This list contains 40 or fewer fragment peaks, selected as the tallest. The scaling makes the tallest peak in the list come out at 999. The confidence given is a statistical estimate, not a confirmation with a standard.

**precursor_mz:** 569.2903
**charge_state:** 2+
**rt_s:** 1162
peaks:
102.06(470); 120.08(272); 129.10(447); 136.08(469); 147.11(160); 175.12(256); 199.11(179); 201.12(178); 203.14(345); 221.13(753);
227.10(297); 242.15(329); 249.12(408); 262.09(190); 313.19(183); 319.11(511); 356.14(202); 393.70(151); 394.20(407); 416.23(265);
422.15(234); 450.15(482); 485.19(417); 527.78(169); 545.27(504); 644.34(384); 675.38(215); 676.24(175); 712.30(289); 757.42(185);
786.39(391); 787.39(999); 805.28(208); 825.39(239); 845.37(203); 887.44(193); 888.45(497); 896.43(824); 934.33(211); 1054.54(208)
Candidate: LQALGMDAYR
How sure: 90%
Precursor mass error: +1.1 ppm; Intensity explained: 19%; Cleavages seen: 4 of 9; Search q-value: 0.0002; Observed mass: 1136.566 Da
Identified fragments:
m/z 175.12: y1
m/z 712.30: y6
m/z 825.39: y7
m/z 896.43: y8
m/z 242.15: b2
m/z 313.19: b3
m/z 136.08: Imm-Y

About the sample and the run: The sample comes from Vibrio cholerae O1 biovar El Tor str. N16961. Digestion was done with trypsin. Instrument | Orbitrap Fusion Lumos.